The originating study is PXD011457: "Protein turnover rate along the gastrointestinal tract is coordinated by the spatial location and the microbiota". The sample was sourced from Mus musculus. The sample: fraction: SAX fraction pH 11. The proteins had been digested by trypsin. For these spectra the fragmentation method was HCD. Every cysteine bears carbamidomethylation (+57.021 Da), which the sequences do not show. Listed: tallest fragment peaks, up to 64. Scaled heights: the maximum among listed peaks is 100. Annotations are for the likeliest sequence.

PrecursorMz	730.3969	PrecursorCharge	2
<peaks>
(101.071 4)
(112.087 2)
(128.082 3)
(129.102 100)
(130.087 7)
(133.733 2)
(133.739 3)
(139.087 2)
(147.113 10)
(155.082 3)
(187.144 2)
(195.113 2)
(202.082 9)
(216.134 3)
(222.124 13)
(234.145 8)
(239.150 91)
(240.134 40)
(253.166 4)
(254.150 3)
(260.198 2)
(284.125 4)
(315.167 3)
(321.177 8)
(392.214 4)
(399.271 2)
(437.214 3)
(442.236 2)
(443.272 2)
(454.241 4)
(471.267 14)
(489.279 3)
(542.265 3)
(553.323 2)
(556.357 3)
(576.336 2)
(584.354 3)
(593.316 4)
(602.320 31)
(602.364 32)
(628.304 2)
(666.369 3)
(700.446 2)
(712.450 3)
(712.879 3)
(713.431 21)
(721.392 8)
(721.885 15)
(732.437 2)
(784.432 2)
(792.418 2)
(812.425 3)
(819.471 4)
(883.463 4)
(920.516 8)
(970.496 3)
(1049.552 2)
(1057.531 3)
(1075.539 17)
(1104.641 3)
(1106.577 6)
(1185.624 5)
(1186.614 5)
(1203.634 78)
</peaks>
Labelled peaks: y1 = 147.113, y2 = 234.145, y3 = 321.177, y4 = 392.214, y6 = 576.336, y7 = 732.437, y8 = 819.471, y9 = 920.516, y10 = 1049.552, y11 = 1106.577, y12 = 1203.634, y12++ = 602.320, y13++ = 666.369, y1-H2O = 129.102, y1-NH3 = 130.087, y2-H2O = 216.134, y12-H2O = 1185.624, y12-NH3 = 1186.614, y12-H2O++ = 593.316, b2-H2O = 239.150, b2-NH3 = 240.134, a1 = 101.071, precursor-H2O++ = 721.392, precursor-NH3++ = 721.885, int. PG = 155.082, int. PGE = 284.125, int. PGETSR = 628.304, R-NH3 immonium = 112.087
Possible peptides:
#1 QKPGETSRALASSK (prob. 0.99)
Mods: none | Molecular formula: C60H106N20O22 | Bond coverage: 12 of 13 | Species: Mus musculus | Neutral mass: 1458.779 Da